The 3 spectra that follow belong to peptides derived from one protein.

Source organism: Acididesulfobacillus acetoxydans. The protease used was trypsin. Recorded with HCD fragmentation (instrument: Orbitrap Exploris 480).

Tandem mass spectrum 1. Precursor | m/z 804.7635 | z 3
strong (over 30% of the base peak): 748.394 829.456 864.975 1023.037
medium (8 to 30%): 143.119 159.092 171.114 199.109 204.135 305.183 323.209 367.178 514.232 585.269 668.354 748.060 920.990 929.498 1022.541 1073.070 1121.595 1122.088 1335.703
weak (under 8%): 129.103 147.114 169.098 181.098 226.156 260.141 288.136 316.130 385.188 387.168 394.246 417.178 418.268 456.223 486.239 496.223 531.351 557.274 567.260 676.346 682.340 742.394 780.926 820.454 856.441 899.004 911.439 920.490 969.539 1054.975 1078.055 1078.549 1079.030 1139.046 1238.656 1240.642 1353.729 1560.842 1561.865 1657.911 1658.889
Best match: AVPTWEAPPKPGPDQFYLLTGK - near certain
Annotation: y_1-H2O = 129.103 | a_2 = 143.119 | y_1 = 147.114 | W immonium = 159.092 | internal AP = 169.098 | b_2 = 171.114 | internal PT-H2O = 181.098 | internal PT = 199.109 | y_2 = 204.135 | internal PK = 226.156 | internal TW-CO = 260.141 | internal TW = 288.136 | y_3 = 305.183 | internal WE = 316.130 | internal PPK = 323.209 | internal PTW-H2O = 367.178 | internal PTW = 385.188 | internal WEA = 387.168 | internal APPK = 394.246 | internal TWE = 417.178 | y_4 = 418.268 | internal PTWE = 514.232 | y_5 = 531.351 | internal PTWEA = 585.269 | y_12^2 = 668.354 | y_20^3 = 748.060 | y_20^3+i = 748.394 | y_14^2 = 780.926 | y_15-H2O^2 = 820.454 | y_15^2 = 829.456 | y_16^2 = 864.975 | y_17-H2O^2 = 920.490 | y_17-NH3^2 = 920.990 | y_17^2 = 929.498 | y_8 = 969.539 | y_18^2 = 1022.541 | y_18^2+i = 1023.037 | y_19^2 = 1073.070 | y_20^2 = 1121.595 | y_20^2+i = 1122.088 | y_11 = 1238.656 | y_12 = 1335.703 | y_14 = 1560.842 | y_15 = 1657.911

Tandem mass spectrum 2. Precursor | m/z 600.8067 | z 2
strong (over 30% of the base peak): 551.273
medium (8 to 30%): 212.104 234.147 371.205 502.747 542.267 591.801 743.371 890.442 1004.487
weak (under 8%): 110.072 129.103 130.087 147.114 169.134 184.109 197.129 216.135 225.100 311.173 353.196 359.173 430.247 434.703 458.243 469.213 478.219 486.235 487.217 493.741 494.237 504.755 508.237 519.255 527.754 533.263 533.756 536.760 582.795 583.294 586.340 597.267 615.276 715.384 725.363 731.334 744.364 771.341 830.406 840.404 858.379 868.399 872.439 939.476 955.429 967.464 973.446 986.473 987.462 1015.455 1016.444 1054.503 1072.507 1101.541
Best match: VPNFKEDHSK - near certain
Annotation: H immonium = 110.072 | y_1-H2O = 129.103 | y_1-NH3 = 130.087 | y_1 = 147.114 | a_2 = 169.134 | internal PN-CO = 184.109 | b_2 = 197.129 | internal PN = 212.104 | y_2-H2O = 216.135 | internal HS = 225.100 | y_2 = 234.147 | b_3 = 311.173 | y_3-H2O = 353.196 | internal PNF = 359.173 | y_3 = 371.205 | a_4 = 430.247 | b_4 = 458.243 | y_4 = 486.235 | y_8-H2O^2 = 493.741 | y_8-NH3^2 = 494.237 | y_8^2 = 502.747 | b_9^2 = 527.754 | y_9-H2O^2 = 542.267 | y_9^2 = 551.273 | b_5 = 586.340 | prec-H2O^2 = 591.801 | y_5-H2O = 597.267 | y_5 = 615.276 | b_6 = 715.384 | y_6-H2O = 725.363 | y_6 = 743.371 | b_7 = 830.406 | y_7-H2O = 872.439 | y_7 = 890.442 | a_8 = 939.476 | b_8 = 967.464 | y_8-H2O = 986.473 | y_8-NH3 = 987.462 | y_8 = 1004.487 | b_9 = 1054.503 | y_9 = 1101.541

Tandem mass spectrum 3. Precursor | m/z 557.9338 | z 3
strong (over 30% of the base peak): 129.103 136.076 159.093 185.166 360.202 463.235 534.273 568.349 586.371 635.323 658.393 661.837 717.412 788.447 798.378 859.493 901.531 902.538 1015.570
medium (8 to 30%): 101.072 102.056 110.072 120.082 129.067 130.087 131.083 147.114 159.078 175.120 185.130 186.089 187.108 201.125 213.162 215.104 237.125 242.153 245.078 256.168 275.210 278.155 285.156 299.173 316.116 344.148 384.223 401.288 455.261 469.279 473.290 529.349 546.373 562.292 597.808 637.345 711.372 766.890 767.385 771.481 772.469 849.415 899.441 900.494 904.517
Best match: ASWDEALTYTAGQMK - near certain
Annotation: Q immonium = 101.072 | E immonium = 102.056 | y_1-H2O = 129.103 | y_1-NH3 = 130.087 | a_2 = 131.083 | Y immonium = 136.076 | y_1 = 147.114 | b_2 = 159.078 | W immonium = 159.093 | y_2 = 278.155 | internal DEA = 316.116 | y_4 = 463.235 | y_5 = 534.273 | y_6 = 635.323 | y_7 = 798.378 | y_8 = 899.441
Probably mixed in: VGVAAMLLGAGR [z=2] - y_1 = 175.120 | b_3 = 256.168 | y_4 = 360.202 | y_6 = 586.371 | y_7 = 717.412 | y_8 = 788.447 | y_9 = 859.493

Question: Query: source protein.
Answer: Molybdopterin oxidoreductase Fe4S4 domain protein (DEACI_1011, A0A8S0W260).

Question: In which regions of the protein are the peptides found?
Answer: ASWDEALTYTAGQMK (131-145), VPNFKEDHSK (564-573), AVPTWEAPPKPGPDQFYLLTGK (598-619).

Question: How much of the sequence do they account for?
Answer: They cover 47 of 735 residues (6%).